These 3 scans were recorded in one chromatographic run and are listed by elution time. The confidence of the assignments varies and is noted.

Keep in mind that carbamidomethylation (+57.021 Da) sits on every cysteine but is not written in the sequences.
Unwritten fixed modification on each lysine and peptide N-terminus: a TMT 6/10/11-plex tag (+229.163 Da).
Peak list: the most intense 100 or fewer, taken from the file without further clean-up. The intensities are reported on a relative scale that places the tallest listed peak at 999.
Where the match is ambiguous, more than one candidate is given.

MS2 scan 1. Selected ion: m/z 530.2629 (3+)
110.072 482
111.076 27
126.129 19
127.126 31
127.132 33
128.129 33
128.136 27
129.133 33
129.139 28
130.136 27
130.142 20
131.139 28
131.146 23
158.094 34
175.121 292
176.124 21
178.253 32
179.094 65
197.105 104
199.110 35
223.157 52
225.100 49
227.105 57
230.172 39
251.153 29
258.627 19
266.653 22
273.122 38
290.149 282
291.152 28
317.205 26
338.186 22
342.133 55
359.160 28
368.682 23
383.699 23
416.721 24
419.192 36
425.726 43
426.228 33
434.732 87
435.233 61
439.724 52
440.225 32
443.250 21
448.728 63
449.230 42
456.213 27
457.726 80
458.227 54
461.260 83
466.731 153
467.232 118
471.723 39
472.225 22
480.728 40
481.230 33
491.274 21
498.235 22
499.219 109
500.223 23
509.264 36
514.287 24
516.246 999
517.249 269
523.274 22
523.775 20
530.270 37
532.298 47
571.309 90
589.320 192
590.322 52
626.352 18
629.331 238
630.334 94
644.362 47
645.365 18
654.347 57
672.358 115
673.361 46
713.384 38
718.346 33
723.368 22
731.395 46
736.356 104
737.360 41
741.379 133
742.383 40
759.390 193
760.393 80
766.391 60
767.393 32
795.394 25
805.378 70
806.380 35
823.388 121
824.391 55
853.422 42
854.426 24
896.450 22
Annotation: y4+ 516.25, H immonium 110.07, y1+ 175.12, y2+ 290.15, y4+ 13C 517.25, y5+ 629.33, b6+ 823.39, y4-NH3+ 499.22, b5+ 736.36, internal-SH-CO 197.11, y5+ 13C 630.33, b6-H2O+ 805.38, y6+ 766.39, internal-PE 227.11, b6+ 13C 824.39, internal-PED 342.13, internal-HI-CO 223.16, internal-SH 225.10, y7+ 853.42, b5+ 13C 737.36, b7++ 480.73, b7-H2O++ 471.72, intact tag 230.17, y2-NH3+ 273.12, y3+ 419.19, internal-PE-CO 199.11, b6-H2O+ 13C 806.38, y1-NH3+ 158.09, reporter ion 129.13, reporter ion 127.13, b7++ 13C 481.23, reporter ion 128.13, b5-H2O+ 718.35, y6+ 13C 767.39, reporter ion 127.13, internal-HI 251.15, reporter ion 129.14, reporter ion 131.14, y2+ 13C 291.15, H immonium 13C 111.08, reporter ion 130.14, reporter ion 128.14, b1+ 317.21, a6+ 795.39, y7+ 13C 854.43, y6++ 383.70, reporter ion 131.15, y4-NH3+ 13C 500.22, internal-SHI 338.19, y4-H2O+ 498.24, b7-H2O++ 13C 472.23, y1+ 13C 176.12, reporter ion 130.14, reporter ion 126.13, y4++ 258.63
Shortlist:
#1 SQAGM[Dioxidation]SHIPEDR, probability 0.85
#2 another sequence or form, probability 0.15
Molecular formula: C61[13C]4H106N19[15N]O24S | Calculated mass: 1587.7514 Da

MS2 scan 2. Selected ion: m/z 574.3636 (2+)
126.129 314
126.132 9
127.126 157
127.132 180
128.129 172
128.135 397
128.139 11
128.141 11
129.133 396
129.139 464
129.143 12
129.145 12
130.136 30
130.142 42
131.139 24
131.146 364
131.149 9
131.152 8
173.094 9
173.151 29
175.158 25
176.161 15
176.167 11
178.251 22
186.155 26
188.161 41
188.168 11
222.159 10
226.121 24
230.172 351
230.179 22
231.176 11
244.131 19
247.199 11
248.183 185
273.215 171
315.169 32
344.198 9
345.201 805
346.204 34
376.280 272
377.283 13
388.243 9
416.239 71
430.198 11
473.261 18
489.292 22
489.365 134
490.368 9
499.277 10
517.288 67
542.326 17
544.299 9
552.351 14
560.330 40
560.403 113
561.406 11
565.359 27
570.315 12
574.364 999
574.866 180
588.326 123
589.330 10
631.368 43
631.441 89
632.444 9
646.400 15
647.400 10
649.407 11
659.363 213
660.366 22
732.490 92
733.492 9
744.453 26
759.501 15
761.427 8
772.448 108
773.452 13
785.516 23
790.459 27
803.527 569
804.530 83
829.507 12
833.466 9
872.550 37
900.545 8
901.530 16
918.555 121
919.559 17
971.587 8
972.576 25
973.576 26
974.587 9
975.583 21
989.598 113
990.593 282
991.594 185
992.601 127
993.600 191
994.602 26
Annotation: prec++ 574.36, b1+ 345.20, y6+ 803.53, reporter ion 129.14, reporter ion 128.14, reporter ion 129.13, reporter ion 131.15, intact tag 230.17, reporter ion 126.13, y1+ 376.28, b5+ 659.36, prec++ 13C 574.87, reporter ion 127.13, reporter ion 128.13, reporter ion 127.13, y2+ 489.37, b4+ 588.33, y3+ 560.40, b6+ 772.45, y5+ 732.49, y4+ 631.44, y6+ 13C 804.53, b2+ 416.24, b3+ 517.29, a5+ 631.37, reporter ion 130.14, a4+ 560.33, b1+ 13C 346.20, internal-ATAA 315.17, reporter ion 130.14, prec-H2O++ 565.36, a6+ 744.45, reporter ion 131.14, internal-ATA-H2O 226.12, y6-H2O+ 785.52, b5+ 13C 660.37, a3+ 489.29, internal-ATA 244.13, y1+ 13C 377.28, b6+ 13C 773.45, reporter ion 129.15, b4-H2O+ 570.32, reporter ion 129.14, reporter ion 128.14, intact tag 13C 231.18, y3+ 13C 561.41, reporter ion 128.14, b4+ 13C 589.33, b3-H2O+ 499.28, a2+ 388.24, y5+ 13C 733.49, y2+ 13C 490.37, reporter ion 131.15, y4+ 13C 632.44, internal-AT 173.09, reporter ion 126.13, reporter ion 131.15
Shortlist:
#1 N[Deamidated]ATAAIK, probability 0.99
Molecular formula: C45[13C]8H92N10[15N]2O15 | Calculated mass: 1146.7014 Da

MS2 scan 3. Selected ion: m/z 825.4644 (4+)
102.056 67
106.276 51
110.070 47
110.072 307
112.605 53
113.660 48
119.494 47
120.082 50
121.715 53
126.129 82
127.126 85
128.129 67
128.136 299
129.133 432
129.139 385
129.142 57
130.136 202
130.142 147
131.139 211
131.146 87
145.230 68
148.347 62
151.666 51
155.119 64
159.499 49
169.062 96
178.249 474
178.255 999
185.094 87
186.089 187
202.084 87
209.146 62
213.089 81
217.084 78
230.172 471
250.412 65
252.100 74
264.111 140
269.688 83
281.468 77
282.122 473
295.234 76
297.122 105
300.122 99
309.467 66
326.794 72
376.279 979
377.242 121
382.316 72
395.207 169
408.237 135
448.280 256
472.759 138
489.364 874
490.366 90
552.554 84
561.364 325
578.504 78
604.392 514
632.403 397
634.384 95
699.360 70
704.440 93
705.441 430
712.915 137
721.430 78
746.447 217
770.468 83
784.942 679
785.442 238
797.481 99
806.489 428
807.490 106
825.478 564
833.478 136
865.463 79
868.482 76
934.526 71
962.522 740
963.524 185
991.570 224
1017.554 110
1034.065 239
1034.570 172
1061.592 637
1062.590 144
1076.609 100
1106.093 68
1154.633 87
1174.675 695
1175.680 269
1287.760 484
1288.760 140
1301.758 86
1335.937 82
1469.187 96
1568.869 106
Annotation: y1+ 376.28, y2+ 489.36, b7+ 962.52, b9+ 1174.68, b12++ 784.94, b8+ 1061.59, y3+ 604.39, b10+ 1287.76, internal-H[Oxidation]Q 282.12, intact tag 230.17, reporter ion 129.13, y4+ 705.44, y5+ 806.49, b4+ 632.40, reporter ion 129.14, b3+ 561.36, H immonium 110.07, reporter ion 128.14, b9+ 13C 1175.68, b2+ 448.28, b18++ 1034.07, b12++ 13C 785.44, y7+ 991.57, b5+ 746.45, reporter ion 131.14, reporter ion 130.14, internal-AN 186.09, b7+ 13C 963.52, b18++ 13C 1034.57, internal-IH[Oxidation]Q 395.21, reporter ion 130.14, b8+ 13C 1062.59, b10+ 13C 1288.76, b6+ 833.48, b1+ 377.24, y5+ 13C 807.49, b12+ 1568.87, y2+ 13C 490.37, b20++ 1154.63, internal-PS 185.09, reporter ion 131.15, internal-NS 202.08, reporter ion 127.13, reporter ion 126.13, internal-SE 217.08, a7+ 934.53, E immonium 102.06, reporter ion 128.13, reporter ion 129.14, F immonium 120.08
Shortlist:
#1 FALANSEVLIH[Oxidation]QPSISGGLQGQTTDIK, probability 0.40
#2 FALANSEVLIHQP[Oxidation]SISGGLQGQTTDIK, probability 0.15
#3 another sequence or form, probability 0.45
The doubt is over which residue is modified.

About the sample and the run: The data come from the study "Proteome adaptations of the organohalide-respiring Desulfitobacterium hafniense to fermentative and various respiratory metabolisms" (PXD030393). This sample is of Desulfitobacterium hafniense DCB-2 origin. Desulfitobacterium hafniense strain DCB-2 was grown in six conditions (pyruvate fermentation and five respiratory combinations of electron donors: pyruvate, lactate, H2; and acceptors: fumarate, the organohalide 3-chloro-4-hydroxyphenylacetate) to identify proteins linked to each energy metabolism. Triplicate cultures (18 samples) were split over two TMT10plex sets with a pooled bridge channel, each set fractionated into 12 OFF-Gel fractions. The sample: strain: DCB-2; material: cells; extract: OFF-Gel peptide fraction; fraction: 05. The peptides come from proteins digested with trypsin. How were the spectra acquired? On Orbitrap Fusion Lumos, using HCD.